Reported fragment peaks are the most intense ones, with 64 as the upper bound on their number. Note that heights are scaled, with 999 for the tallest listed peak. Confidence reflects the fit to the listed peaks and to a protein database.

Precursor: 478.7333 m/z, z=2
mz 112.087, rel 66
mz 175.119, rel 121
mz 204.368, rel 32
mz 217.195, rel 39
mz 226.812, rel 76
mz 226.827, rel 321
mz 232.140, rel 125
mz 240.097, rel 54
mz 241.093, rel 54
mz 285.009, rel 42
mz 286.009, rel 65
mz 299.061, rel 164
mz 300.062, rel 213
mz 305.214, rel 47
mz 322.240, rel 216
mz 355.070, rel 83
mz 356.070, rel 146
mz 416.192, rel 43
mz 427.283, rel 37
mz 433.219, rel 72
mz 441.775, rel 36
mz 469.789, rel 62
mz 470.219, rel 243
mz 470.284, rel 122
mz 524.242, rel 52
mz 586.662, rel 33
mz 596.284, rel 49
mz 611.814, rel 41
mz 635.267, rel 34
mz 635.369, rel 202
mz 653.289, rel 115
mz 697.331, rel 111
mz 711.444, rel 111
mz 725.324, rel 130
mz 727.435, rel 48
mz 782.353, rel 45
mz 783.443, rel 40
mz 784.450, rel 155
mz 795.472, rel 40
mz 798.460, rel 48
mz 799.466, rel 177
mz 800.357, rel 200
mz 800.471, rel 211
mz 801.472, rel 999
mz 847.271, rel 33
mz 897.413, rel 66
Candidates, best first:
  RFEYEGR (confidence 99%)
Mods: none
Calculated mass: 955.4512 Da
Cleavages seen: 6 of 6
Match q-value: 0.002
Organism: Bdellovibrio bacteriovorus
Neutral mass: 955.452 Da
Residues the ladder does not order: none
Matched peaks:
470.22  parent-NH3^2
800.36  y6
725.32  b5
232.14  y2
175.12  y1
653.29  y5
697.33  a5
433.22  b3
112.09  immonium R-NH3
524.24  y4
596.28  b4
782.35  b6
416.19  b3-NH3

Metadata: Protease: trypsin. MS instrument: Orbitrap Fusion Lumos.